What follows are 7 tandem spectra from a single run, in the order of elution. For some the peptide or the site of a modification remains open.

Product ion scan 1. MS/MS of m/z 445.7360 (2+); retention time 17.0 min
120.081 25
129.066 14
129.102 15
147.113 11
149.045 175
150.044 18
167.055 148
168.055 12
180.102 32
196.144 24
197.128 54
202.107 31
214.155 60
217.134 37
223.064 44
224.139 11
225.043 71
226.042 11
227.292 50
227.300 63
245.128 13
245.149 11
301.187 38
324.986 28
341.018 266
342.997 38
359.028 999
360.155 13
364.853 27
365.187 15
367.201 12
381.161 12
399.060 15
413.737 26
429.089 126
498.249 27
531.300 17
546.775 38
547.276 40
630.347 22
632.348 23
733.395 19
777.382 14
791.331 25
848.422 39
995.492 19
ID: LM(+15.99)ESLPGK (confidence 0.65) / other (confidence 0.35)
Assigned peaks: 197.128 = b2-CH4SO | 301.187 = y3 | 413.737 = prec-CH4SO(2+) | 630.347 = y6 | 129.102 = y1-H2O | 777.382 = y7 | 147.113 = y1

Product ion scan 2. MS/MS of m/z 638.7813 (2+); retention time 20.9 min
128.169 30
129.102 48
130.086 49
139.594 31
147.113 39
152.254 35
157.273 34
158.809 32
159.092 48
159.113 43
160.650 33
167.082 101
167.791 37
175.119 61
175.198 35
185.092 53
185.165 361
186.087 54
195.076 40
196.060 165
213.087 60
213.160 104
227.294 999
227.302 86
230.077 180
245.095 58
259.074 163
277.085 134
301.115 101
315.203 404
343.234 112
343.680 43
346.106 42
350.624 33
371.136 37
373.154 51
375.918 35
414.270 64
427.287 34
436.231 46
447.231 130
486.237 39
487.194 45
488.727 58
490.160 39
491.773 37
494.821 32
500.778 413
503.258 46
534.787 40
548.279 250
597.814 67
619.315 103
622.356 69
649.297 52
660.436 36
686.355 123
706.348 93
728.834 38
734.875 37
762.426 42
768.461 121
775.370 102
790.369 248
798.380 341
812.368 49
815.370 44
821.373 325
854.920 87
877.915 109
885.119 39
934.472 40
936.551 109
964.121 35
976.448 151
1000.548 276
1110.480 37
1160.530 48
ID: DGGAWGTEQREA (confidence 0.60) / other (confidence 0.40)
Assigned peaks: 790.369 = y7 | 230.077 = b3 | 976.448 = y8 | 301.115 = b4 | 488.727 = y8(2+) | 159.092 = imm. W | 503.258 = y4 | 487.194 = b5

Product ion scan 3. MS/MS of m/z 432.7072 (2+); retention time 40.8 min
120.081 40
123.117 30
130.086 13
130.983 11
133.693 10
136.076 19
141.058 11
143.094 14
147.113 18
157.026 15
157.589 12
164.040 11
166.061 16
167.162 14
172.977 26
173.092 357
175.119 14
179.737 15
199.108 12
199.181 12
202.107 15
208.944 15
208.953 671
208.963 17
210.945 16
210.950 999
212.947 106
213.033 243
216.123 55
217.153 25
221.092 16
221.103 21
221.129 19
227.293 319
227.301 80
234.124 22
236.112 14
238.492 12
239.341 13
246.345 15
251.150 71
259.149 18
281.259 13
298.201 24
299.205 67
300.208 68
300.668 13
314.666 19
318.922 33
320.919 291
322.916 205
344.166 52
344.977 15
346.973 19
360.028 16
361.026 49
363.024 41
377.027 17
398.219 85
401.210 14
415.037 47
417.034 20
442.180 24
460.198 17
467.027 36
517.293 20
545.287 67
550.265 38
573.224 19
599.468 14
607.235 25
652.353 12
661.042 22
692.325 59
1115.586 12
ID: LHFFM(+15.99)PG (confidence 0.35) / other (confidence 0.65)
Assigned peaks: 173.092 = y2 | 398.219 = b3 | 251.150 = b2 | 545.287 = b4 | 692.325 = b5 | 120.081 = imm. F | 550.265 = y5-CH4SO | 517.293 = a4

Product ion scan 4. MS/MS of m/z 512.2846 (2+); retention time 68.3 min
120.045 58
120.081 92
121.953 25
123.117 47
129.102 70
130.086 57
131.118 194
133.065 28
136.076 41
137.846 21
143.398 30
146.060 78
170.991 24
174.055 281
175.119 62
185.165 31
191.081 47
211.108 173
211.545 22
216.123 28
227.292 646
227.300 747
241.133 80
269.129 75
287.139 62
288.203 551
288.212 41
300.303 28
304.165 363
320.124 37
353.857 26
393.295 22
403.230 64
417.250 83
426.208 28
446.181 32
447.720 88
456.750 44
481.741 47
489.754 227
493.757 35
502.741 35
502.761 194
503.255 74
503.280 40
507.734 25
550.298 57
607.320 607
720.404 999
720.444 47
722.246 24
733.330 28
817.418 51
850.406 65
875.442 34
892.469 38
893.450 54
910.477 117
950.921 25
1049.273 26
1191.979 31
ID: LW(+3.99)LGFDLR (confidence 0.90)
Monoisotopic mass: 1022.5549 Da
Mass error: -0.3 ppm
Bond coverage: 7 of 7
Organism: Homo sapiens
Stretches of unproven order: none
Assigned peaks: 720.404 = y6 | 607.320 = y5 | 288.203 = y2 | 304.165 = b2 | 910.477 = y7 | 120.081 = imm. F | 417.250 = b3 | 403.230 = y3 | 175.119 = y1 | 550.298 = y4 | 893.450 = y7-NH3 | 503.280 = prec-H2O(2+) | 892.469 = y7-H2O | 320.124 = internal GFD

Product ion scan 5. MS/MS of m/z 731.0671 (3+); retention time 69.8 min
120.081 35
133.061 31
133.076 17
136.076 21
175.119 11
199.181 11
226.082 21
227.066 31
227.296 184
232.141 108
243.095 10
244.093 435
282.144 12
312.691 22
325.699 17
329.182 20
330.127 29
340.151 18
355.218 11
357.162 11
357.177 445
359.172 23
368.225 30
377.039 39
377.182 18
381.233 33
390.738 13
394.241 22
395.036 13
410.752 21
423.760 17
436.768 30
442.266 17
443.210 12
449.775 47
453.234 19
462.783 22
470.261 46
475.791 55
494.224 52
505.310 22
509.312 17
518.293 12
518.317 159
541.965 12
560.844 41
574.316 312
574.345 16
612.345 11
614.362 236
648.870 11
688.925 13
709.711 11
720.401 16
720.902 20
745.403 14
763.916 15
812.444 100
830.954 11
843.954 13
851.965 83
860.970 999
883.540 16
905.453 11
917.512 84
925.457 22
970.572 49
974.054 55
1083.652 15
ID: DQLLPPSPN(+0.98)NRIALVITDGR selected as M+1 (confidence 0.60) / other (confidence 0.40)
Assigned peaks: 860.970 = y16(2+) | 357.177 = b3 | 244.093 = b2 | 614.362 = y11(2+) | 232.141 = y2 | 812.444 = y15(2+) | 917.512 = y17(2+) | 851.965 = y16-H2O(2+) | 974.054 = y18(2+) | 494.224 = internal PPSPN(+0.98) | 470.261 = b4 | 227.066 = b2-NH3 | 226.082 = b2-H2O | 720.902 = y13(2+) iso1 | 329.182 = a3 | 453.234 = b4-NH3 | 340.151 = b3-NH3 | 442.266 = a4 | 720.401 = y13(2+) | 763.916 = y14(2+) | 282.144 = internal PPS | 175.119 = y1

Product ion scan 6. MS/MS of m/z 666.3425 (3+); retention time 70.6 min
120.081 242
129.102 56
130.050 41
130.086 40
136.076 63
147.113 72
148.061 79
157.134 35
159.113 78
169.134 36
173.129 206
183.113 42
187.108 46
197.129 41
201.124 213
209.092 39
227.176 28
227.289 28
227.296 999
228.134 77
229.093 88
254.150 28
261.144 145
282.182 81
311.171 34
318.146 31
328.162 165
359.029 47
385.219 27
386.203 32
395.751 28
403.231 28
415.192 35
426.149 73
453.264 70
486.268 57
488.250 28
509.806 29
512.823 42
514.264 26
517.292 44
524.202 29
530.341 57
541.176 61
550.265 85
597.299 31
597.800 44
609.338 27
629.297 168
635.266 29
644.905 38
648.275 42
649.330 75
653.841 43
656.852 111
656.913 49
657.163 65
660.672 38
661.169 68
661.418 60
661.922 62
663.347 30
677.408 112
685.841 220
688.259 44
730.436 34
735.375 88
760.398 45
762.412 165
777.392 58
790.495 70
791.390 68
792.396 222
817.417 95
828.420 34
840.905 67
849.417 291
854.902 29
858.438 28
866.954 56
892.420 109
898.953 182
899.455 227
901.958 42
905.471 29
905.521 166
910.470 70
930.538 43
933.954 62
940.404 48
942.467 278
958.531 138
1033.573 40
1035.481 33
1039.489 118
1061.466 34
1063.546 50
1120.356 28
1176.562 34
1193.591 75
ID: not identified

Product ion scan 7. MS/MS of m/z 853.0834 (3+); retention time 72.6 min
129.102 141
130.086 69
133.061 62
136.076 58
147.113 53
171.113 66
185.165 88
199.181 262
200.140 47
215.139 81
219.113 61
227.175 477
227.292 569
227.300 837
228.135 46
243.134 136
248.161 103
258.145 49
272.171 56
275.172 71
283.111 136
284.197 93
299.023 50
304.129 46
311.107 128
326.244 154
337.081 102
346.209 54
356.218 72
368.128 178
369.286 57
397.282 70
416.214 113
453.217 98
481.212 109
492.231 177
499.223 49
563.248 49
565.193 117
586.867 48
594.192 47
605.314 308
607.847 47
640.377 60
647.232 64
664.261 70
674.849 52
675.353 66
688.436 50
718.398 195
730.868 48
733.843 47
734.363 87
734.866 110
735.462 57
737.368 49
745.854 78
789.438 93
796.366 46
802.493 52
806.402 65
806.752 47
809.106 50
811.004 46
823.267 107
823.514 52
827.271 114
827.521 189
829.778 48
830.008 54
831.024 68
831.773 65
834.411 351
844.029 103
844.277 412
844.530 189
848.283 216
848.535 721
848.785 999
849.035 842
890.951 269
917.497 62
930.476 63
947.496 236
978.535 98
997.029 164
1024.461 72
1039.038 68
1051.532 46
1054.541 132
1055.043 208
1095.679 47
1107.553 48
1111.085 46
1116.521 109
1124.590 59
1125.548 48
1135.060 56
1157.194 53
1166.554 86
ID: AC(+47.98)NLDVILGFDGSRDQNVFVAQK (confidence 0.40) / other (confidence 0.60)
Assigned peaks: 834.411 = y15(2+) | 890.951 = y16(2+) | 947.496 = y17(2+) | 1055.043 = y19(2+) iso1 | 997.029 = y18(2+) | 129.102 = y1-H2O | 1054.541 = y19(2+) | 565.193 = b5 | 337.081 = b3 | 275.172 = y2 | 664.261 = b6 | 130.086 = y1-NH3 | 675.353 = y12(2+) iso1 | 647.232 = b6-NH3 | 346.209 = y3 | 147.113 = y1 | 674.849 = y12(2+) | 258.145 = y2-NH3 | 1111.085 = y20(2+)

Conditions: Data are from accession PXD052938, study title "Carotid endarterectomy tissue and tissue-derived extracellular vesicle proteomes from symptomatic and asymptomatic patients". organism=Homo sapiens. Proteins were digested with trypsin. Spectra were recorded on Orbitrap Exploris 480 using HCD fragmentation.